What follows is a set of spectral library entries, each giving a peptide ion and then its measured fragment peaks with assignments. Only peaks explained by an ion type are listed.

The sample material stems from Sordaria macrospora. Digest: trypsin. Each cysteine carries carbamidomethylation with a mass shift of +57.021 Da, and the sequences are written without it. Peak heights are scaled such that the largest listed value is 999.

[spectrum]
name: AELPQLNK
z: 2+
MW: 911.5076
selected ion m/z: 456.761
|peak_mz|Abundance|Annotation|
|:-:|:-:|:-:|
|70.063|23|immonium P|
|84.045|25|immonium E-H2O|
|84.081|49|immonium K-NH3|
|86.097|598|immonium L/I|
|101.071|26|immonium Q|
|102.055|113|immonium E|
|129.102|140|y1-H2O+|
|130.086|25|y1-NH3+|
|147.113|55|y1+|
|173.092|609|a2+|
|183.149|17|internal LP-CO|
|201.087|999|b2+|
|211.144|15|internal LP|
|226.118|248|internal PQ|
|228.134|10|internal LN|
|244.129|26|y2-NH3+|
|261.156|121|y2+|
|300.179|242|y5++|
|314.171|45|b3+|
|339.202|154|internal LPQ|
|374.240|174|y3+|
|452.286|21|internal LPQL|
|453.246|76|internal PQLN|
|484.288|29|y4-H2O+|
|485.268|42|y4-NH3+|
|502.298|62|y4+|
|582.327|48|y5-NH3+|
|599.351|819|y5+|
|712.436|326|y6+|
Certainty: firm, 99%

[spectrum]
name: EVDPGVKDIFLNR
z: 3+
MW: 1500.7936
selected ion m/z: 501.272
|peak_mz|Abundance|Annotation|
|:-:|:-:|:-:|
|120.081|849|immonium F|
|155.082|265|internal PG|
|158.092|17|y1-NH3+|
|175.119|260|y1+|
|185.092|65|internal DP-CO|
|201.123|493|a2+|
|211.107|323|b2-H2O+|
|213.087|41|internal DP|
|228.171|39|internal VK|
|229.118|72|b2+|
|233.165|74|internal IF-CO|
|244.129|25|internal KD|
|254.150|179|internal PGV|
|261.160|53|internal IF|
|270.107|105|internal DPG|
|272.135|110|y2-NH3+|
|285.193|16|internal GVK|
|289.161|319|y2+|
|326.134|119|b3-H2O+|
|357.210|26|internal KDI|
|369.178|21|internal VDPG|
|382.244|54|internal PGVK|
|385.217|28|y3-NH3+|
|386.893|50|y10+++|
|400.219|40|internal GVKD|
|402.245|842|y3+|
|423.186|24|b4-H2O+|
|497.272|255|internal PGVKD|
|531.309|97|y9++|
|549.314|999|y4+|
|579.274|23|b6-H2O+|
|579.835|536|y10++|
|610.356|204|internal PGVKDI|
|662.397|370|y5+|
|725.382|40|b7+|
|760.399|16|y6-NH3+|
|777.425|608|y6+|
|822.400|316|b8-H2O+|
|905.515|558|y7+|
|1061.599|65|y9+|
Certainty: firm, 99%

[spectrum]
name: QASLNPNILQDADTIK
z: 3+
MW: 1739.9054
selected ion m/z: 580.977
|peak_mz|Abundance|Annotation|
|:-:|:-:|:-:|
|129.102|109|y1-H2O+|
|130.087|79|y1-NH3+|
|147.113|156|y1+|
|159.077|25|internal AS|
|172.108|31|a2+|
|173.129|87|internal SL-CO|
|183.077|29|b2-NH3+|
|183.112|26|internal SL-H2O|
|199.180|47|internal IL-CO|
|200.104|47|b2+|
|201.124|41|internal SL|
|212.102|592|internal NP|
|227.177|23|internal IL|
|228.135|52|internal LN|
|242.151|58|internal LQ|
|260.197|100|y2+|
|269.124|28|b3-H2O+|
|270.107|32|b3-NH3+|
|315.166|44|internal SLN|
|325.187|97|internal LNP|
|331.668|37|y6++|
|361.243|180|y3+|
|382.211|108|b4-H2O+|
|400.217|37|b4+|
|403.146|43|internal DADT|
|476.271|98|y4+|
|496.251|417|b5-H2O+|
|497.234|247|b5-NH3+|
|514.263|473|b5+|
|547.307|284|y5+|
|594.296|35|b6-NH3+|
|605.820|32|y11-NH3++|
|611.313|41|b6+|
|662.335|575|y6+|
|707.349|207|b7-H2O+|
|708.331|120|b7-NH3+|
|725.357|354|b7+|
|772.380|256|y7-H2O+|
|773.370|623|y7-NH3+|
|790.392|775|y7+|
|820.432|97|b8-H2O+|
|821.414|214|b8-NH3+|
|838.450|118|b8+|
|903.474|999|y8+|
|1016.554|193|y9+|
|1130.605|49|y10+|
Certainty: firm, 99%